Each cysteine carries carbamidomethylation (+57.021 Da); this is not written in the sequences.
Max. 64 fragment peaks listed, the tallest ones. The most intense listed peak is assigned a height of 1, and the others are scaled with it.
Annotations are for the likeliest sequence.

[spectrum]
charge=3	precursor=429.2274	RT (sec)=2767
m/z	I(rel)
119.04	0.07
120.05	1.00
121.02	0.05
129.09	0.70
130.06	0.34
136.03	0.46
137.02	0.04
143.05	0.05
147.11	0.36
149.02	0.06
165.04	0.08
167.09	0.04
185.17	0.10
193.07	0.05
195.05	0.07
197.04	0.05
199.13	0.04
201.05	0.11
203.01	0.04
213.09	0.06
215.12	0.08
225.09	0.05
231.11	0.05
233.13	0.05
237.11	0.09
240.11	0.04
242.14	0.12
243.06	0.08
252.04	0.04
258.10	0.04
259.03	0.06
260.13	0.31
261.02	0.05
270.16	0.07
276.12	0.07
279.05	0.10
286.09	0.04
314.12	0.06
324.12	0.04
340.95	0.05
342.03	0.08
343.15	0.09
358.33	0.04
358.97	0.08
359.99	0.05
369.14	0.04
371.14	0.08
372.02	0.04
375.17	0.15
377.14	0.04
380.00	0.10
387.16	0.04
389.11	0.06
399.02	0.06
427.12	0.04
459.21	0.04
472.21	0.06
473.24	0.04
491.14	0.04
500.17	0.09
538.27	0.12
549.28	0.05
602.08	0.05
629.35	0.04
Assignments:
F immonium 120.05
y1-H2O+ 129.09
Y immonium 136.03
y1+ 147.11
y2+ 260.13
y3+ 375.17
y4+ 538.27
y2-H2O+ 242.14
b4-H2O+ 500.17
b2+ 276.12
Possible sequences:
#1 FKLEETYDLK (prob. 99%)
Theoretical neutral mass: 1284.6602 Da | Share of listed intensity explained: 50% | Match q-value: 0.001

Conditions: Proteolysis was carried out with trypsin. Ion dissociation was performed by HCD. Fragment tolerance: 0.5 m/z.